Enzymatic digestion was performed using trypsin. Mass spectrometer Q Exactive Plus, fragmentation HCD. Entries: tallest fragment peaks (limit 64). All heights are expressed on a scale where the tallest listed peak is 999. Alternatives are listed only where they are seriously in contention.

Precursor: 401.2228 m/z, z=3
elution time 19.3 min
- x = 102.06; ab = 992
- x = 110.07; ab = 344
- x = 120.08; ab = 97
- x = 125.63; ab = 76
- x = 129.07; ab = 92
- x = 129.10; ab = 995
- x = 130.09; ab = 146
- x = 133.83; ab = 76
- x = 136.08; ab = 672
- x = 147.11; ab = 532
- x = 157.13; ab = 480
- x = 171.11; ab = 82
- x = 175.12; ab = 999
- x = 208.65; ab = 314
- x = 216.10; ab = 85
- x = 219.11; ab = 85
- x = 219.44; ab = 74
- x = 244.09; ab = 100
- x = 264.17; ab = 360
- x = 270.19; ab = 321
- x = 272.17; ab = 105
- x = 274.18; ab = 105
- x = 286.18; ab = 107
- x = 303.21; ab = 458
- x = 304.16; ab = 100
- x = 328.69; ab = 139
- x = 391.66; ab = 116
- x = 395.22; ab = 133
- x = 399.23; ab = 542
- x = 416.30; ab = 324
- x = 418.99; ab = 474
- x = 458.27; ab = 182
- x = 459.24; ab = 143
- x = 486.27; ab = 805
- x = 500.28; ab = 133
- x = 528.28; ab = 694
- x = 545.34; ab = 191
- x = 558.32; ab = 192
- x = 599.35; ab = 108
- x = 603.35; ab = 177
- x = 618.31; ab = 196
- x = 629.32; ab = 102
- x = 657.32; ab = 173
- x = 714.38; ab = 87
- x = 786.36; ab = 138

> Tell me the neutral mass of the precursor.
1200.647 Da = 3 × (m/z − 1.00728).

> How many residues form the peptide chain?
9 amino acid residues.

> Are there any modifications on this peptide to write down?
No, there is none to report.

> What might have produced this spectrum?
RLEEEEIKR
Assignment confidence: 0.99

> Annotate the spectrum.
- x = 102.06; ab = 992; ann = Imm-E
- x = 110.07; ab = 344; ann = none
- x = 120.08; ab = 97; ann = none
- x = 125.63; ab = 76; ann = none
- x = 129.07; ab = 92; ann = none
- x = 129.10; ab = 995; ann = none
- x = 130.09; ab = 146; ann = none
- x = 133.83; ab = 76; ann = none
- x = 136.08; ab = 672; ann = none
- x = 147.11; ab = 532; ann = none
- x = 157.13; ab = 480; ann = none
- x = 171.11; ab = 82; ann = none
- x = 175.12; ab = 999; ann = y1
- x = 208.65; ab = 314; ann = y3 2+
- x = 216.10; ab = 85; ann = none
- x = 219.11; ab = 85; ann = none
- x = 219.44; ab = 74; ann = none
- x = 244.09; ab = 100; ann = none
- x = 264.17; ab = 360; ann = y4-H2O 2+
- x = 270.19; ab = 321; ann = b2
- x = 272.17; ab = 105; ann = none
- x = 274.18; ab = 105; ann = none
- x = 286.18; ab = 107; ann = y2-NH3
- x = 303.21; ab = 458; ann = y2
- x = 304.16; ab = 100; ann = none
- x = 328.69; ab = 139; ann = y5-H2O 2+
- x = 391.66; ab = 116; ann = none
- x = 395.22; ab = 133; ann = p-H2O 3+
- x = 399.23; ab = 542; ann = b3
- x = 416.30; ab = 324; ann = y3
- x = 418.99; ab = 474; ann = none
- x = 458.27; ab = 182; ann = none
- x = 459.24; ab = 143; ann = none
- x = 486.27; ab = 805; ann = none
- x = 500.28; ab = 133; ann = a4
- x = 528.28; ab = 694; ann = b4
- x = 545.34; ab = 191; ann = y4
- x = 558.32; ab = 192; ann = none
- x = 599.35; ab = 108; ann = none
- x = 603.35; ab = 177; ann = none
- x = 618.31; ab = 196; ann = none
- x = 629.32; ab = 102; ann = none
- x = 657.32; ab = 173; ann = b5
- x = 714.38; ab = 87; ann = none
- x = 786.36; ab = 138; ann = b6

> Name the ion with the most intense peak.
The ion y1 gives the peak at m/z 175.12; it corresponds to the last residue (R), charge 1+.

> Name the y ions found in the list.
y1, y2, y3 and y4.

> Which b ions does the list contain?
b2, b3, b4, b5 and b6.

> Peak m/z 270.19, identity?
The peak at m/z 270.19 is b2: the first 2 residues (RL), charge 1+.